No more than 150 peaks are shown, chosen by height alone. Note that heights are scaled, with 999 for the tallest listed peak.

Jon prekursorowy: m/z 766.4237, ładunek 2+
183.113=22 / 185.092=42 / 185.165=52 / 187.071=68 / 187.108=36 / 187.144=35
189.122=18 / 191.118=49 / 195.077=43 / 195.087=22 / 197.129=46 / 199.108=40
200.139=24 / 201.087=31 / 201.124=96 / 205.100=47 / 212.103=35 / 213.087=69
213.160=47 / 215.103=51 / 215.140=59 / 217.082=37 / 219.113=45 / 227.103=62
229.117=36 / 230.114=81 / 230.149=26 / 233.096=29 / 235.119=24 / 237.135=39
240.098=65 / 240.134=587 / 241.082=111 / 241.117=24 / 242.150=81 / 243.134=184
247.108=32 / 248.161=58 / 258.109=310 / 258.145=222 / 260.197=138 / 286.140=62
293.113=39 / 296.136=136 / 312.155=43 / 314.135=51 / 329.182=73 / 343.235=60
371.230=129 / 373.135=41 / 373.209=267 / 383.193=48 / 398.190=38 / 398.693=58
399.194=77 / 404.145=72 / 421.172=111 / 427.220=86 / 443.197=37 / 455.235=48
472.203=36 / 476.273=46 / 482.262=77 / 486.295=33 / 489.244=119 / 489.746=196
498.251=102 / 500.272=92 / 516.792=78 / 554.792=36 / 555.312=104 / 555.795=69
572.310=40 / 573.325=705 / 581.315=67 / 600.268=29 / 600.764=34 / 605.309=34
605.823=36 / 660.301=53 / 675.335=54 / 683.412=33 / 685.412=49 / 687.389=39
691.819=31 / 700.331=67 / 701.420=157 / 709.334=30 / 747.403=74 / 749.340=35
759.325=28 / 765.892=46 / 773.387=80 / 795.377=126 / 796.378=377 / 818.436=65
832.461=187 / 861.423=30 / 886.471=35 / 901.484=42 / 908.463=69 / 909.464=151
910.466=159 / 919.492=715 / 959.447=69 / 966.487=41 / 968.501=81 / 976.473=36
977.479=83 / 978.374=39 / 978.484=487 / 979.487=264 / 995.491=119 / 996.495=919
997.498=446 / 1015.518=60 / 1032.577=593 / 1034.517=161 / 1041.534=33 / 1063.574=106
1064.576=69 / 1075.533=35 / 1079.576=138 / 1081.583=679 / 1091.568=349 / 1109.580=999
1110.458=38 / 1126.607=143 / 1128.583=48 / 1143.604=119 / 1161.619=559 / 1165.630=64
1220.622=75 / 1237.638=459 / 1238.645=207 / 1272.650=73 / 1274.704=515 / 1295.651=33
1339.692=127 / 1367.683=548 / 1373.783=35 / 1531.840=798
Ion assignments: a3 (230.149); b3-H2O (240.134); b3 (258.145); y2 (260.197); int. PSE (314.135); a4 (343.235); b4 (371.230); int. PSEL (427.220); y4 (476.273); b5-H2O (482.262); b5 (500.272); y9++ (516.792); y5-H2O (555.312); b11++ (572.310); y5 (573.325); y10++ (581.315); y6-H2O (683.412); y12++ (687.389); y6 (701.420); y7 (832.461); y8-H2O (901.484); y8 (919.492); y9 (1032.577); b11 (1143.604); y10 (1161.619); b12 (1272.650); y11 (1274.704); y12 (1373.783); p (1531.840)
Possible identities:
1. ASVLELSMKPSELK [99%]
PTMs: none | Calculated monoisotopic mass: 1530.8327 Da | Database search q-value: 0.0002 | Protein: rRNA biogenesis protein RRP5 (RRP5, Q05022) | Organism: Saccharomyces cerevisiae

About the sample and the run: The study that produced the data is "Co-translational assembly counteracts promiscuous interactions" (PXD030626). The sample material stems from Saccharomyces cerevisiae. The sample: material: affinity pull-down eluate. Proteins were digested with trypsin. Instrument of acquisition: Orbitrap Fusion Lumos. Peaks come from MaxQuant's processed lists, in which most multiply charged fragments are given as 1+.